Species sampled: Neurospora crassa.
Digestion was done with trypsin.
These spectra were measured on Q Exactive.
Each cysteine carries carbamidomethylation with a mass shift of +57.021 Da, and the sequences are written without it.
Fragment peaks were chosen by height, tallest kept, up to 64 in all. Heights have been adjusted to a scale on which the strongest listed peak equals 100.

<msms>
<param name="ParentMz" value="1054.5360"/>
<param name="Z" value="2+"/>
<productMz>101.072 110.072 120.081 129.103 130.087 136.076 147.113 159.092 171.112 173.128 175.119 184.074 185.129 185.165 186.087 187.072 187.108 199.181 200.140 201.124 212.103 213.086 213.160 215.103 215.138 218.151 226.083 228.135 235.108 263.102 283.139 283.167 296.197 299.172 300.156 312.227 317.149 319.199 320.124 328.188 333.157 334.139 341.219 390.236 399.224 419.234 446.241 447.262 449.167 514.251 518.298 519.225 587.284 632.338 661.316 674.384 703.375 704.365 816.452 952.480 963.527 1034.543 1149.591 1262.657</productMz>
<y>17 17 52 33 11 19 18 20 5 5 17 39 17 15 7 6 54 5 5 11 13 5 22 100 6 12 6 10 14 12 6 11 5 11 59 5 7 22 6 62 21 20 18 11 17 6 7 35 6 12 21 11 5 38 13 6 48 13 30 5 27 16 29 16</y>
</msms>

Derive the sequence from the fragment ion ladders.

Given a precursor m/z of 1054.5360 and a charge of 2+, the neutral mass equals 2107.057 Da.

From the C-terminus, the y series, with water plus one proton (19.018) as its origin:
y1 147.113: +128.095 = K
y2 218.151: +71.038 = A
y3 319.199: +101.048 = T
y4 390.236: +71.037 = A
y5 447.262: +57.026 = G
y6 518.298: +71.036 = A
y7 632.338: +114.040 = N
y8 703.375: +71.037 = A
y9 816.452: +113.077 = L/I
y10 963.527: +147.075 = F
y? 1149.591: +186.064 = a gap that fits W, or A + D, or E + G (order open)
Step from the last y ion to MH+: 958.47 = an unread stretch

b ions, from the N-terminus, starting at a proton (1.007):
b2 215.103: +214.096 = a gap that fits D + V (order open)
b3 328.188: +113.085 = L/I
b4 399.224: +71.036 = A
b5 514.251: +115.027 = D
b6 661.316: +147.065 = F

From b 661.316, y 1149.591 and the neutral mass: 298.17 = an unread stretch

Partial sequence: <gap 214.096>LADF<gap 298.17><gap 186.064>FLANAGATAK. Each L may be isoleucine.

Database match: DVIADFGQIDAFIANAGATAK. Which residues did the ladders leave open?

214.096 = DV (calculated 214.095)
298.17 = GQI (calculated 298.164)
186.064 = DA (calculated 186.064)
Calculated mass 2107.059 Da; observed 2107.057 Da.

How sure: 0.99
Ions assigned:
y1 +K 147.11
y2 +A 218.15
y3 +T 319.20
y4 +A 390.24
y5 +G 447.26
y6 +A 518.30
y7 +N 632.34
y8 +A 703.38
y9 +I 816.45
y10 +F 963.53
y12 +DA 1149.59
b2 +DV 215.10
b3 +I 328.19
b4 +A 399.22
b5 +D 514.25
b6 +F 661.32
y1-H2O 129.10
y1-NH3 130.09
y2-H2O 200.14
y2-NH3 201.12
a2 187.11
internal IA 185.13
internal VI-CO 185.17
internal GQ 186.09
internal AD 187.07
internal VI 213.16
internal DF-CO 235.11
internal DF 263.10
internal GQI 299.17
internal IAD 300.16
internal DFG 320.12
internal FGQ 333.16
internal ADF 334.14
internal FGQI 446.24
immonium Q 101.07
immonium F 120.08